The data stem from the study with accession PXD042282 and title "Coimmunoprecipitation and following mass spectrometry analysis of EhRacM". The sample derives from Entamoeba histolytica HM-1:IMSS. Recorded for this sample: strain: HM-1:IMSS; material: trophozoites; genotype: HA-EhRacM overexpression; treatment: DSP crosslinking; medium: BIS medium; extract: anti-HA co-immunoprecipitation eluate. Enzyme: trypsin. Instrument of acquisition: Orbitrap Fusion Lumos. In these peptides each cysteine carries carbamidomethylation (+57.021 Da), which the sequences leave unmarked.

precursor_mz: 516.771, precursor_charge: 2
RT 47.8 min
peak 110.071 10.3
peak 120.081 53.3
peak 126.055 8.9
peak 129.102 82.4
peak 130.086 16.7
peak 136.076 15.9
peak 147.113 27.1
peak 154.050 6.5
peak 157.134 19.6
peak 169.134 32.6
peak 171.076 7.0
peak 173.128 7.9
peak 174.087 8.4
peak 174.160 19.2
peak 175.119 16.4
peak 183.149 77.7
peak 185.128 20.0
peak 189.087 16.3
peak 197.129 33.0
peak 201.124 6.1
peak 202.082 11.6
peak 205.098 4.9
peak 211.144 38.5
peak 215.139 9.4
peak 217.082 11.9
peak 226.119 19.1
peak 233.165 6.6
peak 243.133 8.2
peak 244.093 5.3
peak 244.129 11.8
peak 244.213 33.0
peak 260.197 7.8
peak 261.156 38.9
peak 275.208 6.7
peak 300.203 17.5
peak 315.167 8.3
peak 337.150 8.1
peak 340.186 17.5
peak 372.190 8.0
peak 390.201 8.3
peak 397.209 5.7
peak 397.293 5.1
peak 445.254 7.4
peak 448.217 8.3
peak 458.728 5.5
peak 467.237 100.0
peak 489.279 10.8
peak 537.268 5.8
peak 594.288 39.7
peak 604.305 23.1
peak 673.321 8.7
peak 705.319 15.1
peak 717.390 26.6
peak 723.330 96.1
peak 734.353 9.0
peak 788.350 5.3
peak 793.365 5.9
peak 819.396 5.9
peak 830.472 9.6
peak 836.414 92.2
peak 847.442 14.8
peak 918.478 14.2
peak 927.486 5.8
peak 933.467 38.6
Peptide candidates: {"VPLEGFENK": "almost certain, 99%"}
Formula: C47H73N11O15; Share of listed intensity explained: 67%; Cleavages seen: 8 of 8; Organism: Entamoeba histolytica; Neutral mass: 1031.527 Da
Marked peaks: 120.081 imm(F), 129.102 y1-H2O, 130.086 y1-NH3, 147.113 y1, 169.134 a2, 183.149 internal PL-CO, 197.129 b2, 205.098 internal GF, 211.144 internal PL, 215.139 internal LE-CO, 243.133 internal LE, 244.093 internal EN, 244.129 y2-NH3, 261.156 y2, 340.186 internal PLE, 372.190 y3-H2O, 390.201 y3, 397.209 internal PLEG, 458.728 y8-NH3(2+), 467.237 y8(2+), 537.268 y4, 594.288 y5, 673.321 internal PLEGFE, 705.319 y6-H2O, 723.330 y6, 819.396 y7-NH3, 836.414 y7, 933.467 y8
Likely interfering peptide: NSLIDNVTR, charge 2, m/z 516.28; its peaks: 175.119 y1, 202.082 b2, 315.167 b3, 489.279 y4, 604.305 y5, 717.390 y6, 830.472 y7